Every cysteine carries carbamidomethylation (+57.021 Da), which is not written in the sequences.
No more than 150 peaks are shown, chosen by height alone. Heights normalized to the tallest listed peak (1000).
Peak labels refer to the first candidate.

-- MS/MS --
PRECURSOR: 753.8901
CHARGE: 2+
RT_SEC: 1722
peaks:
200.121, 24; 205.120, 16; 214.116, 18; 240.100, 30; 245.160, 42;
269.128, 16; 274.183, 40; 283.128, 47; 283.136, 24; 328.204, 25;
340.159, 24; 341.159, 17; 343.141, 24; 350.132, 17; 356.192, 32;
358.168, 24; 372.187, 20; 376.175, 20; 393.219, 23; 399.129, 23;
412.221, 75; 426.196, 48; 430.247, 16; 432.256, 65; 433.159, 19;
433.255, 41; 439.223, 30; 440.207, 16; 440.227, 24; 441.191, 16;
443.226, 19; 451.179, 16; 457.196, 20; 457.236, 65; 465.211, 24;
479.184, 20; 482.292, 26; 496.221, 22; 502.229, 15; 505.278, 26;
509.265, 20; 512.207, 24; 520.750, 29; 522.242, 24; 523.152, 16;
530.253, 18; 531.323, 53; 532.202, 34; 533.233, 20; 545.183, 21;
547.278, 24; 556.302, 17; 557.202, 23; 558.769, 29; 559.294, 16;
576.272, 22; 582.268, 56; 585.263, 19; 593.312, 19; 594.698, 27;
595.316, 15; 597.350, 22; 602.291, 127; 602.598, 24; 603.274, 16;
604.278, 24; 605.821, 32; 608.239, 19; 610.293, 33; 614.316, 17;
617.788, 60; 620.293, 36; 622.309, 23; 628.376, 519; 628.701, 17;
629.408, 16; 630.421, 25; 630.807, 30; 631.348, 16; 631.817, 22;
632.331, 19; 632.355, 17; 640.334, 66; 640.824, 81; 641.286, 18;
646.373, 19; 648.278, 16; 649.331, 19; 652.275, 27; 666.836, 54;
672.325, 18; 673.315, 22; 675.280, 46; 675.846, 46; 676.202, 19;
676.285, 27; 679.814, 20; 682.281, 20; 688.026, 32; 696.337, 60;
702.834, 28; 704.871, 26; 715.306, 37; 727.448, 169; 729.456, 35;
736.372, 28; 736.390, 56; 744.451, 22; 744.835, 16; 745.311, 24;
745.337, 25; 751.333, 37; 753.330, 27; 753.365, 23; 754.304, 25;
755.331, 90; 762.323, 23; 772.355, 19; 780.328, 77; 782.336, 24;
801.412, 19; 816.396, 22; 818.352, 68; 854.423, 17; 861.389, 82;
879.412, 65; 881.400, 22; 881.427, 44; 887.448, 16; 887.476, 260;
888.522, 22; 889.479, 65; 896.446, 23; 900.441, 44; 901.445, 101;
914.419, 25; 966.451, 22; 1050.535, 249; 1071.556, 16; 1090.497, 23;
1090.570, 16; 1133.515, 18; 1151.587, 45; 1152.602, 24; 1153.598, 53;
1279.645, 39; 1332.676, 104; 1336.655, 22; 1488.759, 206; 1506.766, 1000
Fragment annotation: y2 274.183, y4 432.256, y5 531.323, y6 628.376, y7 727.448, y8 887.476, y9 1050.535, y10 1151.587, y11 1279.645, y11++ 640.334, y12++ 675.846, b4 356.192, b5 457.236, b6 620.293, b7 780.328, b8 879.412, b13 1332.676, y3-NH3 328.204, y12-H2O++ 666.836, b5-H2O 439.223, b5-NH3 440.207, b6-H2O 602.291, b6-NH3 603.274, b7-H2O 762.323, b8-H2O 861.389, parent 1506.766
Call: VGAQTYCVPVSAVR
Estimated probability: 0.99
Modifications: only the fixed ones; Formula: C65H107N19O20S; Calculated mass: 1505.7660 Da; Intensity explained: 48%; Cleavages seen: 11 of 13; Protein match: Chemotaxis protein cheW (CCNA_03120, A0A0H3CCB8); Residues: 20-33; Precursor neutral mass: 1505.766 Da; Order not shown by the fragments: V1-G2, S11-A12

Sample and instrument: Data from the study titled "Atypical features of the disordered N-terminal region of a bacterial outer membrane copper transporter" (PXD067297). Organism(s): Caulobacter vibrioides NA1000. The sample: strain: NA1000; medium: PYE. The proteins had been digested by trypsin. Spectra were acquired on timsTOF Pro.